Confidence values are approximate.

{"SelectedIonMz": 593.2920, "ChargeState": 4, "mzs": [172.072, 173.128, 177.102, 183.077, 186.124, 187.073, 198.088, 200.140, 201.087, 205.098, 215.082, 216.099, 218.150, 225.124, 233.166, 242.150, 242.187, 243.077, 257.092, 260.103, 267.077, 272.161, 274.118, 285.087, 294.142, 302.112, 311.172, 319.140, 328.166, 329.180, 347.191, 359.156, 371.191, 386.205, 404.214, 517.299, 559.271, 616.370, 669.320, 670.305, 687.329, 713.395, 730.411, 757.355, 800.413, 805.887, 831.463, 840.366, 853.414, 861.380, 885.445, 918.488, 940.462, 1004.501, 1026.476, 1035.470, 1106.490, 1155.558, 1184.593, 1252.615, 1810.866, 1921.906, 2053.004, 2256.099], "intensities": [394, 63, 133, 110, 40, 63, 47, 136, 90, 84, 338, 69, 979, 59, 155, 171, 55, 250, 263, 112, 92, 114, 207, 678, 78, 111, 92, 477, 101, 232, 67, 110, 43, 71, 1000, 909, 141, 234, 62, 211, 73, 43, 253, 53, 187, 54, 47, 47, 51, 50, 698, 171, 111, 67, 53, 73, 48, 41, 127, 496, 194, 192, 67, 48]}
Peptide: unknown
Neutral mass: 2369.139 Da

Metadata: Source organism: Saccharomyces cerevisiae. Sample conditions: material: cell lysate; extract: GFP-Trap immunoprecipitate. The proteins underwent trypsin digestion. Data acquired on Q Exactive HF. Note that fragments of known charge are reported as if singly charged.